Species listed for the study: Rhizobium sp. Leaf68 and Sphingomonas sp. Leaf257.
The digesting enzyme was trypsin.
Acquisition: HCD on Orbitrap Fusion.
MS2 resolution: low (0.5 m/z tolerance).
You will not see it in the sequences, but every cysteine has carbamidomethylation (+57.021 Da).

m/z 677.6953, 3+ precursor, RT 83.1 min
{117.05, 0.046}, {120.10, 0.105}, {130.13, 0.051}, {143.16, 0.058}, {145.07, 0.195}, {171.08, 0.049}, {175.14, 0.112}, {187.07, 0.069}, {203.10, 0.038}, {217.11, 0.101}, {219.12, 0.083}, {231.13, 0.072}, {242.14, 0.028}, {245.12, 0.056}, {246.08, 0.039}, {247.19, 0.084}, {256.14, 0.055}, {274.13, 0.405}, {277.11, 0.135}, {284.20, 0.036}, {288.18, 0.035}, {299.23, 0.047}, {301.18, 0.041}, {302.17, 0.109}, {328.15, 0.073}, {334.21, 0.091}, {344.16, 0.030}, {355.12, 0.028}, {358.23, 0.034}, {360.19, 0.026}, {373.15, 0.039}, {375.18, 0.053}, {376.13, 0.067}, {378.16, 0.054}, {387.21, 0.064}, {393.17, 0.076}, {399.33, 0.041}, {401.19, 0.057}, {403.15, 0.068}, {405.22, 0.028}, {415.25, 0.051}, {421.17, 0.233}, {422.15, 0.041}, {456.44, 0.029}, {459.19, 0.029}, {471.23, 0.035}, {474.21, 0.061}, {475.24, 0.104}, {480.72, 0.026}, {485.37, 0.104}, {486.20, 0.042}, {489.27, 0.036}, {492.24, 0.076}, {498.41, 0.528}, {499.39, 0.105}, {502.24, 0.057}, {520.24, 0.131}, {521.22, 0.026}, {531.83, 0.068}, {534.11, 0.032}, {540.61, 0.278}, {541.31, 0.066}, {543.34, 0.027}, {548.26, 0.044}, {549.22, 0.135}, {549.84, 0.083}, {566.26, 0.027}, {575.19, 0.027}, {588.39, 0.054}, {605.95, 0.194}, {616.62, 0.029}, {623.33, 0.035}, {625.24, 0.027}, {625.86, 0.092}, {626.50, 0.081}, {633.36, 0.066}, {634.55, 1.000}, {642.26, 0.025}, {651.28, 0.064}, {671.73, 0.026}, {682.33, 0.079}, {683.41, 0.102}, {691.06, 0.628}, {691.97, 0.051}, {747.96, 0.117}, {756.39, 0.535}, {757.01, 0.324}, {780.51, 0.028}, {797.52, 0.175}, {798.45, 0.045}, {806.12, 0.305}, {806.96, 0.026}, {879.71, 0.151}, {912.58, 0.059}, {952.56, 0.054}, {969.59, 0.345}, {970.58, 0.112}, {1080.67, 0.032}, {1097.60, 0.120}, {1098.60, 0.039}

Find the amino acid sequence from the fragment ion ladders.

With a charge of 3+, the precursor at m/z 677.6953 amounts to 2030.064 Da as a neutral molecule.

Stepping through the y ions from the C-terminus, beginning from water plus a proton (19.018):
y1 175.14: +156.12 = R
y2 288.18: +113.04 = L/I
y4 498.41: +210.23 = a mass that would fit L/I + P
y5 626.50: +128.09 = K/Q
y6 683.41: +56.91 = G
y7 797.52: +114.11 = N
y8 912.58: +115.06 = D
y9 969.59: +57.01 = G
y10 1097.60: +128.01 = K/Q
Spacing between the final y ion and MH+: 933.47 = a gap (residues unknown)

b ions: N-terminus first, starting mass one proton (1.007):
b2 145.07: +144.06 = a mass that would fit G + S
b3 274.13: +129.06 = E
b4 421.17: +147.04 = F
b5 520.24: +99.07 = V
b6 651.28: +131.04 = M

Given the precursor mass, the b ion at 651.28 and the y ion at 1097.60 break bonds that are 283.20 apart: a mass that would fit P + W

Reading, N- to C-terminus: <gap 144.06>EFVM<gap 283.20>(K/Q)GDNG(K/Q)<gap 210.23>LR (unresolved stretches are given as masses). L stands for leucine or isoleucine, which have the same mass.

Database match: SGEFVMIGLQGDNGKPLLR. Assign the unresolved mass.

- SG: calculated 144.053, observed 144.06
- IGL: calculated 283.190, observed 283.20
- PL: calculated 210.137, observed 210.23
The peptide's calculated mass is 2030.062 Da.

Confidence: secure
Marked peaks:
y1	175.14
y2	288.18
y4	498.41
y5	626.50
y6	683.41
y7	797.52
y8	912.58
y9	969.59
y9^2+	485.37
y10	1097.60
y10^2+	549.22
y11^2+	605.95
y12^2+	634.55
y13^2+	691.06
y14^2+	756.39
y15^2+	806.12
y16^2+	879.71
b2	145.07
b3	274.13
b4	421.17
b5	520.24
b6	651.28
y7-NH3	780.51
b3-H2O	256.14
b4-H2O	403.15
b5-H2O	502.24
a2	117.05
Imm-F	120.10
b4 isotope	422.15
y4 isotope	499.39
b5 isotope	521.22
y7 isotope	798.45
y9 isotope	970.58
y10 isotope	1098.60